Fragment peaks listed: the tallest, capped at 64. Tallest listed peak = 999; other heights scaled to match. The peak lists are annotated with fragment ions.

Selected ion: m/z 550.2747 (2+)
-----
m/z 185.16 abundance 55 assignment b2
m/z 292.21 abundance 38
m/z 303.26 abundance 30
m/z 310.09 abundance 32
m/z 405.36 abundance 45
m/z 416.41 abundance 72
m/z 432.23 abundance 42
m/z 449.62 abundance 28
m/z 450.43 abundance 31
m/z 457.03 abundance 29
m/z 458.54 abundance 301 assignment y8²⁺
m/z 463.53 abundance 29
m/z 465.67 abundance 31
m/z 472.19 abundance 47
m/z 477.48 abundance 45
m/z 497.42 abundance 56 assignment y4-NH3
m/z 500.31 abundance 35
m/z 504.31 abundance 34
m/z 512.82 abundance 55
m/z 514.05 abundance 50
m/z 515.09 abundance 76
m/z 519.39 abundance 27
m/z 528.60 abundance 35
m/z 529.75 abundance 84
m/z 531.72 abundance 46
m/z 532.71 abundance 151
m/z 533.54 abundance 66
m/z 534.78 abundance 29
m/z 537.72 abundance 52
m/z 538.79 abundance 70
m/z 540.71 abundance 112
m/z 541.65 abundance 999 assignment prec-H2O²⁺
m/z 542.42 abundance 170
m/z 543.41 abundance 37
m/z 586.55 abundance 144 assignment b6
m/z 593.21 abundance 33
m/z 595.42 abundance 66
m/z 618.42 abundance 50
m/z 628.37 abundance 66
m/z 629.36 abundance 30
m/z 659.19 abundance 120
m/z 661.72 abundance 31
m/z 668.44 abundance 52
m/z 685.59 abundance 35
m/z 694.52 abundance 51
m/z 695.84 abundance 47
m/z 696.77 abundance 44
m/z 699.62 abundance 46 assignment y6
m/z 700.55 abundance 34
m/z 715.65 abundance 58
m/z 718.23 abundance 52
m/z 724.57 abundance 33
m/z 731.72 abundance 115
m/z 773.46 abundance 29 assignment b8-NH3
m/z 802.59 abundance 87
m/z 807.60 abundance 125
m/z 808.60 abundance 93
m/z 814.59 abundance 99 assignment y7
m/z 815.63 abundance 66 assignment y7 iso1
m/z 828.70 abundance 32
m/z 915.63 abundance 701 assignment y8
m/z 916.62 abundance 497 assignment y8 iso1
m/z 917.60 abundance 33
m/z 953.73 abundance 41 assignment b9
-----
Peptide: AITDANGFYK 99%
Mods: none | Elemental formula: C50H74N12O16 | Precursor error: +0.2 ppm | Share of listed intensity explained: 51% | Order not shown by the fragments: A1-I2, A5-N6, G7-Y9

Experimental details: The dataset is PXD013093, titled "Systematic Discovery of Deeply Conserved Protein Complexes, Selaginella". Sampled organism(s): Selaginella moellendorffii. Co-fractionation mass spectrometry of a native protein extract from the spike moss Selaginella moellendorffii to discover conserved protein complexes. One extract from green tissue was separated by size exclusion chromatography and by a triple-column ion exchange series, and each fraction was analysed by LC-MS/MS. The sample: run type: fraction series; material: green tissue; extract: native protein extract, size exclusion chromatography; fraction: SEC fraction 04. Cleaved with trypsin. Source instrument: Orbitrap Fusion Lumos. Fragment masses are of low resolution, good to about 0.5 m/z.